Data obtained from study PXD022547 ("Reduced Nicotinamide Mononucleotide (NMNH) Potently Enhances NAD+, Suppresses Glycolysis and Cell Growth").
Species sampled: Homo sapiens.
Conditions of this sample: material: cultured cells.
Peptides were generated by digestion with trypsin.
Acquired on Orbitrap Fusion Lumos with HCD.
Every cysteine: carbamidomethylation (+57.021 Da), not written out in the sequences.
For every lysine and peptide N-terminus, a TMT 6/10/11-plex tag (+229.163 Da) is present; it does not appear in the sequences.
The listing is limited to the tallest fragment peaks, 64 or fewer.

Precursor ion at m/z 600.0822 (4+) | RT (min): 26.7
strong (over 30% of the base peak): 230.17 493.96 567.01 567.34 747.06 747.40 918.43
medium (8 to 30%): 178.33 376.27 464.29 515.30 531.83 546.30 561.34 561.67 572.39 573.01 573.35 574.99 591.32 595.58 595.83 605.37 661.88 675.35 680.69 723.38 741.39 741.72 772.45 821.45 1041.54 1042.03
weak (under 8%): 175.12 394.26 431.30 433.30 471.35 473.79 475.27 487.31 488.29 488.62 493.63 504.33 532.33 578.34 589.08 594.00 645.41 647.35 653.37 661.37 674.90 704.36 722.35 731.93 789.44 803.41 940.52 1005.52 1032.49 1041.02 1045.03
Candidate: GTSAEQDNRFSNKQK
Probability correct: 0.99
Also possible: none close
Modified residues: only the fixed ones
Formula: C93[13C]12H172N27[15N]3O33
Monoisotopic mass: 2396.3017 Da
From protein: Serine/arginine repetitive matrix protein 1 (SRRM1, Q8IYB3)
Organism: Homo sapiens
Measured neutral mass: 2396.300 Da
Order taken from the database: G1-S3, N8-R9, S11-N12
Assigned peaks:
376.27  y(1)
504.33  y(2)
431.30  y(3)++
531.83  y(5)++
605.37  y(6)++
493.96  y(8)+++
574.99  y(10)+++
475.27  b(3)
546.30  b(4)
675.35  b(5)
803.41  b(6)
918.43  b(7)
487.31  y(2)-NH3
674.90  y(7)-NH3++
731.93  y(8)-NH3++
789.44  y(9)-NH3++
647.35  a(5)
595.58  precursor-H2O++++
595.83  precursor-NH3++++
230.17  tag ion